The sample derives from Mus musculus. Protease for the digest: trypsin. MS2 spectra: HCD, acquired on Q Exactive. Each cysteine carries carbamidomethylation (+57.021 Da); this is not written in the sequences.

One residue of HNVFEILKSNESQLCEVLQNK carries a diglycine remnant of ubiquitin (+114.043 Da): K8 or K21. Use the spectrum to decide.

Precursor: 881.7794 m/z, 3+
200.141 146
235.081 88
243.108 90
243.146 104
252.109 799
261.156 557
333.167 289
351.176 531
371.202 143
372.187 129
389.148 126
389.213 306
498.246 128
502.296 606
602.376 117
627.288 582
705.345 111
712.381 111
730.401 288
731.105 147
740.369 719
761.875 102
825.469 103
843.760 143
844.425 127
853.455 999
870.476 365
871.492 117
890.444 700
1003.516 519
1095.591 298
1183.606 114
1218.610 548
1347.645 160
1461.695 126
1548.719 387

K8 carries the modification: HNVFEILK(gg)SNESQLCEVLQNK. Supporting ion data: y4 at 502.296, y7 at 890.444 and y10 at 1218.610. Fit: K8, not K21.

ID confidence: high, 99%
Ions assigned: 261.156 is y2, 389.213 is y3, 502.296 is y4, 730.401 is y6, 890.444 is y7, 1003.516 is y8, 1218.610 is y10, 1347.645 is y11, 1461.695 is y12, 1548.719 is y13, 252.109 is b2, 351.176 is b3, 498.246 is b4, 627.288 is b5, 740.369 is b6, 853.455 is b7, 1095.591 is b8, 243.146 is y2-H2O, 371.202 is y3-H2O, 372.187 is y3-NH3, 235.081 is b2-NH3, 333.167 is b3-H2O, 243.108 is int QN, 389.148 is int CEV